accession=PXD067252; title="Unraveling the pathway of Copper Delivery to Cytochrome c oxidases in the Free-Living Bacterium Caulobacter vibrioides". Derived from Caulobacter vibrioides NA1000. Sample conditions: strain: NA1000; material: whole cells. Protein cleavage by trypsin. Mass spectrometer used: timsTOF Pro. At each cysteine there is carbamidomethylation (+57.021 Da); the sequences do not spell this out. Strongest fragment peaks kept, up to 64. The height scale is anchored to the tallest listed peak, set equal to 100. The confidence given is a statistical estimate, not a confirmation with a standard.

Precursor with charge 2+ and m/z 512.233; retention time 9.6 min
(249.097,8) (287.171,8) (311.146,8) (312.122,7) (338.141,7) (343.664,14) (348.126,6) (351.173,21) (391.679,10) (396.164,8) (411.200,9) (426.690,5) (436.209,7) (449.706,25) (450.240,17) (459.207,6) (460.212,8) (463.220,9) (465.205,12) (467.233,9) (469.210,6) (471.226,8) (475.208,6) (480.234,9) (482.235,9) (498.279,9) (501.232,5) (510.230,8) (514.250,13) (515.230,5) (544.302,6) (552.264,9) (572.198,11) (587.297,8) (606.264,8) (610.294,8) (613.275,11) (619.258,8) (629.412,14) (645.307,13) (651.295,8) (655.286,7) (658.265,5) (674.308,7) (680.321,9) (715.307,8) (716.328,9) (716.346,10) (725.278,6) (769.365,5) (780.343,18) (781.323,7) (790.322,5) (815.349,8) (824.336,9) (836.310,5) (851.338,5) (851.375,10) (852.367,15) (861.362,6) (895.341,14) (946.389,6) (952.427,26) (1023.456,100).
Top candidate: ATAEHYGM(+15.99)K
Estimated confidence: 90%
PTMs: oxidation on M8; Chemical formula: C43H66N12O15S; Monoisotopic mass: 1022.4491 Da; From protein: Chromosomal replication initiator protein DnaA (dnaA, B8GWW5); Position in protein: 405-413; Order not fixed by the main ion series: G7-K9
Peak labels:
ion	m/z
y3-CH4SO	287.171
y3	351.173
y4-CH4SO	450.240
precursor-CH4SO++	480.234
a5	482.235
b5	510.230
y5-CH4SO	587.297
y5	651.295
b6-H2O	655.286
y6	780.343
y7	851.375
y8	952.427
precursor	1023.456